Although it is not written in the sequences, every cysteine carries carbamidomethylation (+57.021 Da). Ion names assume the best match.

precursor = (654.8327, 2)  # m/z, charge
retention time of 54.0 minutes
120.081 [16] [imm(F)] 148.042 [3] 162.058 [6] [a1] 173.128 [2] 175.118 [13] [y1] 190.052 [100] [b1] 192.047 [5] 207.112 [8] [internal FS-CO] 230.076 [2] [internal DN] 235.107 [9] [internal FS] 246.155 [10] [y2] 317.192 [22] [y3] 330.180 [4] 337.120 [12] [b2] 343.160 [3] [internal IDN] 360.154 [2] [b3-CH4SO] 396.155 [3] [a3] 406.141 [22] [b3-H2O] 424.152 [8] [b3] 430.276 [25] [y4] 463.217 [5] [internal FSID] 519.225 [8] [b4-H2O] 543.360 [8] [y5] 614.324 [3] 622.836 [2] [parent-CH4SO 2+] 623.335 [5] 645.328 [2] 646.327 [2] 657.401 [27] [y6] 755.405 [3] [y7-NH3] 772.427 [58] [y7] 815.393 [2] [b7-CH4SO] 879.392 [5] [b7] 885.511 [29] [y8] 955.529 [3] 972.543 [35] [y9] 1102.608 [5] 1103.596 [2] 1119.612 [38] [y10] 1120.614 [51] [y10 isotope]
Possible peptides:
1. (ac)-M(ox)FSIDNILAAR (99%)
Formula: C57H93N15O18S | Monoisotopic mass: 1307.6544 Da | Precursor mass error: -2.7 ppm | Explained intensity: 94%

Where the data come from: Sampled organism(s): Homo sapiens. Fragmentation was carried out by HCD.